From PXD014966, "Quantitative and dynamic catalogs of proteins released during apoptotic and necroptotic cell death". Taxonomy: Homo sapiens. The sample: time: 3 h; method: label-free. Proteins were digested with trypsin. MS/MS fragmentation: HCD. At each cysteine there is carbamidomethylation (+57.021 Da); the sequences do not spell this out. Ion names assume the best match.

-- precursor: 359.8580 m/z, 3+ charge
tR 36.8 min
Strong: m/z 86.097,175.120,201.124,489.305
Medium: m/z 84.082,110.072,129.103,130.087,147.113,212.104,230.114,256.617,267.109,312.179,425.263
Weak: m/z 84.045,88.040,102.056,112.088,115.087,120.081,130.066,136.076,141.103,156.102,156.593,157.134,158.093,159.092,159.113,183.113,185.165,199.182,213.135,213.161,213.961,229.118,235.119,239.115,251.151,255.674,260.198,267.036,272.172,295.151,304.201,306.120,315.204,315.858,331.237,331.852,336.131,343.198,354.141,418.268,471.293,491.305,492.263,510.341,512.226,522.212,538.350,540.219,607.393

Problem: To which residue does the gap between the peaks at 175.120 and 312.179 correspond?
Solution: The two peaks differ by 137.059; this matches histidine (H), residue mass 137.059.

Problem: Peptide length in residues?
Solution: 8 residues.

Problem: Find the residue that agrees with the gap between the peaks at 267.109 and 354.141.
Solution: Delta = 87.032; match: serine (S) (residue mass 87.032).

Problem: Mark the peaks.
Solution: 175.120 -> y1 +R | 312.179 -> y2 +H | 156.593 -> y2 2+ | 425.263 -> y3 +L | 213.135 -> y3 2+ | 538.350 -> y4 +L | 267.109 -> b2 +HE | 354.141 -> b3 +S | 540.219 -> b4 +W | 158.093 -> y1-NH3 | 295.151 -> y2-NH3 | 336.131 -> b3-H2O | 522.212 -> b4-H2O | 239.115 -> a2 | 512.226 -> a4 | 84.045 -> E-H2O immonium | 86.097 -> L/I immonium | 102.056 -> E immonium | 110.072 -> H immonium | 112.088 -> R-NH3 immonium | 159.092 -> W immonium

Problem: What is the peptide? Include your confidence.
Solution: HESWLLHR
Probability: 99%

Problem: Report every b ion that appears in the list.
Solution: b2, b3 and b4.

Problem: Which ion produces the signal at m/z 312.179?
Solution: It is y2 at m/z 312.179: the last 2 residues (HR), charge 1+.

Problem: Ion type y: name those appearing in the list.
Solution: y1, y2, y3 and y4.

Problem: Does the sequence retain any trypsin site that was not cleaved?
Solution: Zero missed sites.